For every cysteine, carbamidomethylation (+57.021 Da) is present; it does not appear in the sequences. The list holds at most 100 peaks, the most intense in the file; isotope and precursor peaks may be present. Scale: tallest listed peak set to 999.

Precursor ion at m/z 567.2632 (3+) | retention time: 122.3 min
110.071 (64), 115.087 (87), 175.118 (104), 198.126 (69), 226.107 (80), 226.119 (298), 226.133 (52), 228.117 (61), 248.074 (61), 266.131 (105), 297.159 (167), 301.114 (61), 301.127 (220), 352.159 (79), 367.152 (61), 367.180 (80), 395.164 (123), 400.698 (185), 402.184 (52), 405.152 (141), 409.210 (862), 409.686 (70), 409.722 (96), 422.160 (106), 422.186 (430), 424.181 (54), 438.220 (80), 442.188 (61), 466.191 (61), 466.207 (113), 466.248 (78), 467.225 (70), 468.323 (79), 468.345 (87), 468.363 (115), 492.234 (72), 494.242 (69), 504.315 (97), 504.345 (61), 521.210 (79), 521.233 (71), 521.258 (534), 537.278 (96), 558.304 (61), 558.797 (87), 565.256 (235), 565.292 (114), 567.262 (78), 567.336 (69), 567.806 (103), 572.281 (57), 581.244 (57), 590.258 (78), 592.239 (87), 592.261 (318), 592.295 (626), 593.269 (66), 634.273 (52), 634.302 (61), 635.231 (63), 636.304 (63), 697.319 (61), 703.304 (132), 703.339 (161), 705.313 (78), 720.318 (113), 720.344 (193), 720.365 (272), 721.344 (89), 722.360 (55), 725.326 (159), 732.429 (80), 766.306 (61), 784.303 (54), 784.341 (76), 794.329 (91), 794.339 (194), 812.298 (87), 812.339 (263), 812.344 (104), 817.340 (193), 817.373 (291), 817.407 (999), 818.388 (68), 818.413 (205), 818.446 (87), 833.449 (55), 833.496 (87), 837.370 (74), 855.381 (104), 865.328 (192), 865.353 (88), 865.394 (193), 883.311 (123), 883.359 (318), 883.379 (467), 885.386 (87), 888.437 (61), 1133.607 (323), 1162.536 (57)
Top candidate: AEGHAVCSAPQAVSCR (99%)
Mods: only the fixed ones | Mass error: +6.6 ppm | Bonds covered: 11 of 15 | Residues whose order the peaks leave open: A1-H4, S14-C15
Fragment ions:
175.118	y1
422.186	y3
521.258	y4
592.295	y5
720.344	y6
817.407	y7
409.210	y7++
888.437	y8
395.164	b4
466.207	b5
565.256	b6
725.326	b7
812.339	b8
883.379	b9
442.188	b9++
590.258	b12++
405.152	y3-NH3
703.304	y6-NH3
352.159	y6-NH3++
400.698	y7-NH3++
794.329	b8-H2O
865.353	b9-H2O
1162.536	b12-NH3
581.244	b12-H2O++
537.278	a6
697.319	a7
784.341	a8
855.381	a9
567.262	prec+++
198.126	int PQ-CO
226.119	int PQ
248.074	int CS
297.159	int APQ
110.071	H immonium
721.344	y6 M+1
818.413	y7 M+1

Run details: The sample was taken from Xenopus laevis. Cleaved with trypsin.